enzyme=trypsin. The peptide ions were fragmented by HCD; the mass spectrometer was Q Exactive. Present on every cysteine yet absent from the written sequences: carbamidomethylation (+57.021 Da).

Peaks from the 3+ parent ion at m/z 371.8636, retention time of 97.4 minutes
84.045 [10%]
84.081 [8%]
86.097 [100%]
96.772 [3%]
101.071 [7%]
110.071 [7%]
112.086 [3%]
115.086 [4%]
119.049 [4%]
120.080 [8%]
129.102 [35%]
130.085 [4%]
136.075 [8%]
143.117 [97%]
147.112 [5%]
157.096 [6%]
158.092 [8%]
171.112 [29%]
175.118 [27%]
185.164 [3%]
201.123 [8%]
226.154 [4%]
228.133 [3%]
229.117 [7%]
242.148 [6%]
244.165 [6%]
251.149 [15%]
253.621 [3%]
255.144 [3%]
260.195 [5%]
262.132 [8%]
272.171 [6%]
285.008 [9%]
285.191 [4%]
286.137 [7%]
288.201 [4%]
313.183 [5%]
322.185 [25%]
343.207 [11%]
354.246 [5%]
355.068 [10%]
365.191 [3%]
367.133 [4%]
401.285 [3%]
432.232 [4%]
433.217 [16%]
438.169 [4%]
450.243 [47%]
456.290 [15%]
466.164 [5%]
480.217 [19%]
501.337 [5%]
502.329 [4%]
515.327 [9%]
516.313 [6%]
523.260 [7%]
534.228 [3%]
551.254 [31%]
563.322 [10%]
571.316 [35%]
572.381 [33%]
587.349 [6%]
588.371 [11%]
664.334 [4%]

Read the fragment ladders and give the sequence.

The precursor, m/z 371.8636 with charge state 3+, has neutral mass 1112.569 Da.

y ladder as read from the C-terminus, with water plus a proton (19.018) as the base:
y1 175.118: +156.100 = R
y2 322.185: +147.067 = F
y3 450.243: +128.058 = Q
y4 563.322: +113.079 = L/I
Spacing between the final y ion and MH+: 550.25 = a gap that this step does not resolve

b series, N-terminal residue first, counted from a proton (1.007):
b2 251.149: +250.142 = tentatively H + L/I, order unknown
b3 365.191: +114.042 = N
b4 480.217: +115.026 = D
b5 551.254: +71.037 = A
b6 664.334: +113.080 = L/I
Gap from the last b ion to MH+ - H2O: 431.23 = a gap that this step does not resolve

Reading, N- to C-terminus: (250.142 Da)NDALQFR (unresolved stretches are given as masses). L stands for leucine or isoleucine, which have the same mass.

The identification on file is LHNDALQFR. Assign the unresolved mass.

250.142 = LH (calculated 250.143)
Its calculated mass is 1112.573 Da, and the precursor gives 1112.569.

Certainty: secure, 99%
Fragment assignments: imm Q-NH3 (84.045), imm L/I (86.097), imm Q (101.071), imm H (110.071), imm R-NH3 (112.086), imm F (120.080), y1-NH3 (158.092), y1 (175.118), b2 (251.149), internal ALQ (313.183), y2 (322.185), b3 (365.191), internal HND (367.133), y3-H2O (432.232), y3-NH3 (433.217), internal HNDA (438.169), y3 (450.243), b4 (480.217), a5 (523.260), b5-NH3 (534.228), b5 (551.254), y4 (563.322), b6 (664.334)